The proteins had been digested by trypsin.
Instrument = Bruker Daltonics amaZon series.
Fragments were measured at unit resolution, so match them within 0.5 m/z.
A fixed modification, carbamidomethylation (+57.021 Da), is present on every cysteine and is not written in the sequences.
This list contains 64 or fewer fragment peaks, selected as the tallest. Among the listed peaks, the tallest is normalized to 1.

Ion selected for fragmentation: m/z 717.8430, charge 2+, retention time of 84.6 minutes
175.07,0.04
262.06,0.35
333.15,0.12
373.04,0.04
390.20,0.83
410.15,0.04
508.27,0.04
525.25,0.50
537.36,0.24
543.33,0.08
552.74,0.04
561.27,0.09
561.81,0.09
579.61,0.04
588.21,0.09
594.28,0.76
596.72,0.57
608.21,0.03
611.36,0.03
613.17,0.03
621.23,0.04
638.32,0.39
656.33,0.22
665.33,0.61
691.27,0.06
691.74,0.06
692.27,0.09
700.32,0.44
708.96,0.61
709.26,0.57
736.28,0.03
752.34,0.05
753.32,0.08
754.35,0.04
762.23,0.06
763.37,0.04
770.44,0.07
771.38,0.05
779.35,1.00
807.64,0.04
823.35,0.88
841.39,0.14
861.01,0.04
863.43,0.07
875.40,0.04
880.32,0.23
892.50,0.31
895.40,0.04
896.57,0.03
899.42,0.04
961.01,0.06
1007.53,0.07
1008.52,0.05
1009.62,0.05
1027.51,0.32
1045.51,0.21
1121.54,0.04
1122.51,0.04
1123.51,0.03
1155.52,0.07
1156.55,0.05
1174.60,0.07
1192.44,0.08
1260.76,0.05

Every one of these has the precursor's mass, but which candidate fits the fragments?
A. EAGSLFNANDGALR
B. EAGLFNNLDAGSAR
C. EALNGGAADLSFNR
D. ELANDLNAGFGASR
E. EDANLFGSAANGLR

ELANDLNAGFGASR, labeled D. Matched b and y ions: 2 for A, 5 for B, 6 for C, 20 for D and 5 for E.

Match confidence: 0.99
Labelled peaks:
175.07  y1+
262.06  y2+
333.15  y3+
390.20  y4+
410.15  b4-H2O+
525.25  b5-H2O+
537.36  y5+
543.33  b5+
561.27  y11++
594.28  y6+
596.72  y12++
638.32  b6-H2O+
656.33  b6+
665.33  y7+
708.96  parent-H2O++
752.34  b7-H2O+
753.32  b7-NH3+
754.35  b7-NH3+ isotope
770.44  b7+
779.35  y8+
823.35  b8-H2O+
841.39  b8+
875.40  y9-NH3+
880.32  b9-H2O+
892.50  y9+
1007.53  y10+
1008.52  y10+ isotope
1027.51  b10-H2O+
1045.51  b10+
1121.54  y11+
1155.52  b12-H2O+
1174.60  y12-H2O+